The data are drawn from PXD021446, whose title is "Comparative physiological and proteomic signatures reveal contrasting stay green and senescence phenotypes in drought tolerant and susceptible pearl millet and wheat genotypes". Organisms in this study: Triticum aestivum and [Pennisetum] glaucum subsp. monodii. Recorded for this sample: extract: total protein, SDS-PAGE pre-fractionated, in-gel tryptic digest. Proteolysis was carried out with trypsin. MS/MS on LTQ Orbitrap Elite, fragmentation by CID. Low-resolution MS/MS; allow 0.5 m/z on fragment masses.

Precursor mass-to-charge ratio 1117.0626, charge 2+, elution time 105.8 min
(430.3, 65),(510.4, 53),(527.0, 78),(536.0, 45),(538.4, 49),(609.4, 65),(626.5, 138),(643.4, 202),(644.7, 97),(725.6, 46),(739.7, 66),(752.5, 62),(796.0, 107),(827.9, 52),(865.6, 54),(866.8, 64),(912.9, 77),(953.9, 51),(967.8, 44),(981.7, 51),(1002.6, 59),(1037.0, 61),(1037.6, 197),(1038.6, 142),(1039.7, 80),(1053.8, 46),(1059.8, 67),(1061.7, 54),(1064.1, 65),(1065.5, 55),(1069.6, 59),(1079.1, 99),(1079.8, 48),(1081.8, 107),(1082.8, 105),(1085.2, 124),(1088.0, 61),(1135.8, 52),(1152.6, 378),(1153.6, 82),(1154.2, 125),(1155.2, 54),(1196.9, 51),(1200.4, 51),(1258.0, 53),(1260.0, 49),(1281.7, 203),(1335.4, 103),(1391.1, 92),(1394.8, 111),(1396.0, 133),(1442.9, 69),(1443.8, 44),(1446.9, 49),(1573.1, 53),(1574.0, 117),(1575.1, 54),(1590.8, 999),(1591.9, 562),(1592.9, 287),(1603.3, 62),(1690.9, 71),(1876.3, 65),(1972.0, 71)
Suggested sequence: NPFGQVPVLEDGDLTLFESR (moderate) or NPFGQVPVLEDGDLTIFESR (very low)
Identified fragments for the leading candidate:
y14: 1590.8
y14 iso1: 1591.9
y10: 1152.6
y11: 1281.7
b6: 643.4
y9: 1037.6
y9 iso1: 1038.6
b6-NH3: 626.5
y12: 1394.8
b10: 1081.8
y14 2+: 796.0
y10 iso1: 1153.6
b18: 1972.0
y6: 752.5
y18-H2O 2+: 1002.6
y7: 865.6
y10-NH3: 1135.8
y4: 538.4